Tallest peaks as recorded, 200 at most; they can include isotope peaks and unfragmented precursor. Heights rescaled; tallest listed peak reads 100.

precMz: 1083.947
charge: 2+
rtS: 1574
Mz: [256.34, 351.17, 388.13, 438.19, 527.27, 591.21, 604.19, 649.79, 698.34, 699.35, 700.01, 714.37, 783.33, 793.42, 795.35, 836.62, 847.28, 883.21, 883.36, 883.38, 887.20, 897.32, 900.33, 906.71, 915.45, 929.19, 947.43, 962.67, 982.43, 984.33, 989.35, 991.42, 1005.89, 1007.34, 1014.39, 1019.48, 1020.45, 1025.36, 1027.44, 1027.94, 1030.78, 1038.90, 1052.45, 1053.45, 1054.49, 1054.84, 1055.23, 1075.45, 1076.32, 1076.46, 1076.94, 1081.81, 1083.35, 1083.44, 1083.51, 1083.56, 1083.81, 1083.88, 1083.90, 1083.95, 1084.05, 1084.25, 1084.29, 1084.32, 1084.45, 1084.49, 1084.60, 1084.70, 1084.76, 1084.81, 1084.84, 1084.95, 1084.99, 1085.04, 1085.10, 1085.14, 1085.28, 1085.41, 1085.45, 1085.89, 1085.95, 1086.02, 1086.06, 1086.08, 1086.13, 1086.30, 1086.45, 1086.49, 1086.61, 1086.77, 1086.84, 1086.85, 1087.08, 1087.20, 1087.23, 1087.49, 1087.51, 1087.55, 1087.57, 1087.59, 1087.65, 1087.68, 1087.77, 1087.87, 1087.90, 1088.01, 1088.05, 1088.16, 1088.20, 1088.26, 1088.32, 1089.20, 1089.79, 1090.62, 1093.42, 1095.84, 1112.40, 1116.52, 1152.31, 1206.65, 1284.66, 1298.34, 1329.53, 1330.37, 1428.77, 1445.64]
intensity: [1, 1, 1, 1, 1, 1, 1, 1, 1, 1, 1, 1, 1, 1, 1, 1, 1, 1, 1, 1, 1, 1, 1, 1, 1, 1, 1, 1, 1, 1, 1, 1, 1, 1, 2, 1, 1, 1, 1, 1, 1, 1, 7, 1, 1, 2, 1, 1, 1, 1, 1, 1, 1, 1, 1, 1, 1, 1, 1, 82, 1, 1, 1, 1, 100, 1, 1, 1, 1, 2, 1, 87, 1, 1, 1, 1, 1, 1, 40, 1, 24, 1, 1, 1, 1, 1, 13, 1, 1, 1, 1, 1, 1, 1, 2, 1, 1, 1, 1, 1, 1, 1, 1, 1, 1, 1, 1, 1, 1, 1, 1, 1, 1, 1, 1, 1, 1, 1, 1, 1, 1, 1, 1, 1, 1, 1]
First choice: GEEQC[+57.0215]QDHQELDFISGM[+15.9949]K (good)
Modifications: carbamidomethylation on C5 and oxidation on M17
Calculated monoisotopic mass: 2165.8994 Da
Cleavages seen: 6 of 17
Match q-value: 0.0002
Observed mass: 2165.879 Da
Identified fragments:
- y4, 438.19
- b5, 604.19
- y6, 698.34
- y6 isotope, 699.35
- b7, 847.28
- b8, 984.33
- prec++, 1083.95
- b9, 1112.40

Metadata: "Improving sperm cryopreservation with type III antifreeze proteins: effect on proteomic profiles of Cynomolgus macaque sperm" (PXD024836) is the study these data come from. Conditions of this sample: organism: Macaca fascicularis; material: sperm. The digesting enzyme was trypsin. Spectra were acquired on timsTOF Pro.